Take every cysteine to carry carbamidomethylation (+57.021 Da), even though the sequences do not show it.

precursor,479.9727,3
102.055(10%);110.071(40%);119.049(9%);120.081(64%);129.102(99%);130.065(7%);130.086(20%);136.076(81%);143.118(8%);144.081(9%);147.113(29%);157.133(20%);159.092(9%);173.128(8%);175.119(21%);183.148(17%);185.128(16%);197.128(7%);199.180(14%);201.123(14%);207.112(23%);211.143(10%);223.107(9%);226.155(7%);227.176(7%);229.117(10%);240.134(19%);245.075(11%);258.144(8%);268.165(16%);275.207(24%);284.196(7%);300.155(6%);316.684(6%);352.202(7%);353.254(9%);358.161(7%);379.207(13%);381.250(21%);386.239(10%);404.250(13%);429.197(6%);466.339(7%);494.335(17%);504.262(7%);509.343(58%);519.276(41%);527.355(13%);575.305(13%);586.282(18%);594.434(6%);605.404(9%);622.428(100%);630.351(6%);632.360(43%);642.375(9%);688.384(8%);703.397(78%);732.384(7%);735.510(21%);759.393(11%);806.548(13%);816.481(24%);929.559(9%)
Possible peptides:
1) KPLGLLIALDEKK, probability 99%
Elemental formula: C67H120N16O18; Calculated mass: 1436.8967 Da; Backbone bonds with an ion: 9 of 12; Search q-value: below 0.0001; Species: Mus musculus; Order not fixed by the main ion series: K1-P2, L3-L5
Interpreted peaks: [(102.06, "imm. E"), (129.10, "y1-H2O"), (130.09, "y1-NH3"), (147.11, "y1"), (157.13, "IA-CO internal"), (183.15, "PL-CO internal"), (185.13, "IA internal"), (199.18, "LL-CO internal"), (201.12, "LD-CO internal"), (211.14, "PL internal"), (226.16, "b2"), (227.18, "LL internal"), (229.12, "LD internal"), (240.13, "EK-H2O internal"), (245.08, "DE internal"), (258.14, "EK internal"), (268.17, "PLG internal"), (275.21, "y2"), (284.20, "LGL internal"), (300.16, "ALD internal"), (316.68, "y5 2+"), (352.20, "y6 2+"), (358.16, "LDE internal"), (381.25, "PLGL internal"), (386.24, "y3-H2O"), (404.25, "y3"), (429.20, "ALDE internal"), (494.34, "PLGLL internal"), (509.34, "b5"), (519.28, "y4"), (594.43, "a6"), (605.40, "b6-NH3"), (622.43, "b6"), (632.36, "y5"), (703.40, "y6"), (735.51, "b7"), (806.55, "b8"), (816.48, "y7"), (929.56, "y8")]

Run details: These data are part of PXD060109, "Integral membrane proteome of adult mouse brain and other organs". Species: Mus musculus. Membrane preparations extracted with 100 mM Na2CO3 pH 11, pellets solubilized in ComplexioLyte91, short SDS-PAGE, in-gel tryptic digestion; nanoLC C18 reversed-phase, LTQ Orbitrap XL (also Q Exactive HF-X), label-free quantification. Sample details: genotype: wild type; material: intestine; extract: integral membrane fraction (carbonate-extracted); time: adult. Protein cleavage by trypsin.